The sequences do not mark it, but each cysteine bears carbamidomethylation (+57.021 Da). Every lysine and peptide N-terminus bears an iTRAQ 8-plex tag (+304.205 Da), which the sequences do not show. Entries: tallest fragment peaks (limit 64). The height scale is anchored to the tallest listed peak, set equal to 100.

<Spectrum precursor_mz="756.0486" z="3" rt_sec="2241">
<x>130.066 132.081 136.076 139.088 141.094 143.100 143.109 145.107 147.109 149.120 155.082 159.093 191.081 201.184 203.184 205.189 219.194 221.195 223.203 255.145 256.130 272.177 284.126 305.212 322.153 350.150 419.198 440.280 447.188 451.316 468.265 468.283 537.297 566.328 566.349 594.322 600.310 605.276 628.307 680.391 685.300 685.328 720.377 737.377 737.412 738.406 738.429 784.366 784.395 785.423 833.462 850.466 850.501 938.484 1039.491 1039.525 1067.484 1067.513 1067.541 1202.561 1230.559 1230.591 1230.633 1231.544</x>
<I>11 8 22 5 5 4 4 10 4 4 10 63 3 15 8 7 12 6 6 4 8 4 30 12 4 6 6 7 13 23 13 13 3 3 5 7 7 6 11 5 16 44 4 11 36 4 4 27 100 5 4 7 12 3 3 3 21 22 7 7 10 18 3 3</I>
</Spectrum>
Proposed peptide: YCGVPGEYWLGNDK 99%
PTMs: only the fixed ones
Formula: C89[13C]14H152N24[15N]2O29S
Precursor error: -4.8 ppm
Share of listed intensity explained: 62%
Bond coverage: 12 of 13
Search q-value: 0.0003
From protein: Fibrinogen beta chain (FGB, A0ABI7Z0Z5)
Explained peaks: 136.076 immonium Y, 155.082 PG internal, 159.093 immonium W, 284.126 PGE internal, 305.212 intact tag, 350.150 YW internal, 440.280 a_1, 447.188 PGEY internal, 451.316 y_1, 468.283 b_1, 566.349 y_2, 600.310 y_7++, 628.307 b_2, 680.391 y_3, 685.328 b_3, 720.377 y_4-NH3, 737.412 y_4, 784.395 b_4, 833.462 y_5-NH3, 850.501 y_5, 938.484 b_6, 1039.525 a_7, 1067.513 b_7, 1230.591 b_8

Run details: The sample originates from Felis catus. Peptides were generated by digestion with trypsin. Mass spectrometer: TripleTOF 5600.